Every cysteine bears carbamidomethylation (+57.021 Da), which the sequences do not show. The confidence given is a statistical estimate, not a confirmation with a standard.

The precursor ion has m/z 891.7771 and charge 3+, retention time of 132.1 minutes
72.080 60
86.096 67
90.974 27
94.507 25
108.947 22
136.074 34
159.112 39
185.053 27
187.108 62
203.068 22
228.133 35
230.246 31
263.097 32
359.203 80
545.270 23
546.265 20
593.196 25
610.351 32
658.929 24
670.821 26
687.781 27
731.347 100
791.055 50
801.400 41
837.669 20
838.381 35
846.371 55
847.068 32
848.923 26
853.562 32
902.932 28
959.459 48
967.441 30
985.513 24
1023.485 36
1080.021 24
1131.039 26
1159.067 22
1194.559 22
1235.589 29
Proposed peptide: SVVQTLLEQGFDVYLIDWGEPSR plus a sodium ion in place of a proton (+21.982 Da), site not determined
Conf.: highly likely, 90%
Protein match: Poly(3-hydroxyalkanoate) polymerase subunit PhaC (phaC, I3R9Z4)
Residues: 91-113
Protein's organism: Haloferax mediterranei
Assignments:
72.080 60 immonium V
86.096 67 immonium L/I
90.974 27 unknown
94.507 25 unknown
108.947 22 unknown
136.074 34 immonium Y
159.112 39 a2
185.053 27 unknown
187.108 62 b2
203.068 22 unknown
228.133 35 int(VQ)
230.246 31 unknown
263.097 32 unknown
359.203 80 y3
545.270 23 y5
546.265 20 unknown
593.196 25 unknown
610.351 32 b6-H2O
658.929 24 unknown
670.821 26 unknown
687.781 27 unknown
731.347 100 y6
791.055 50 unknown
801.400 41 unknown
837.669 20 unknown
838.381 35 y14^2
846.371 55 y7
847.068 32 unknown
848.923 26 unknown
853.562 32 unknown
902.932 28 unknown
959.459 48 y8
967.441 30 unknown
985.513 24 unknown
1023.485 36 y17^2
1080.021 24 y18^2
1131.039 26 unknown
1159.067 22 unknown
1194.559 22 y20^2
1235.589 29 y10

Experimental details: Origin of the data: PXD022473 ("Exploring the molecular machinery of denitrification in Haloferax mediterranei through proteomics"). Sample organism: Haloferax mediterranei ATCC 33500. Membrane pellet solubilised with Triton X-100, enriched by DEAE-Sepharose then Q-Sepharose; TCA precipitation, reduction, alkylation, trypsin in-solution digestion, C18 desalting; Agilent 1290 LC with AdvanceBio peptide mapping column, 6550 QTOF, positive ESI, Auto MS/MS top 20. Sample conditions: strain: R-4 (ATCC 33500); material: membrane fraction (detergent micelles); genotype: wild type; treatment: anaerobic with 50 mM nitrate (denitrifying); time: 6 days anaerobic incubation; medium: 20% salt water with 0.5% yeast extract; extract: Triton X-100 solubilised membrane proteins; method: reversed-phase peptide LC, positive ESI QTOF, Auto MS/MS. The protein sample was treated with trypsin for digestion. Fragmentation used: CID.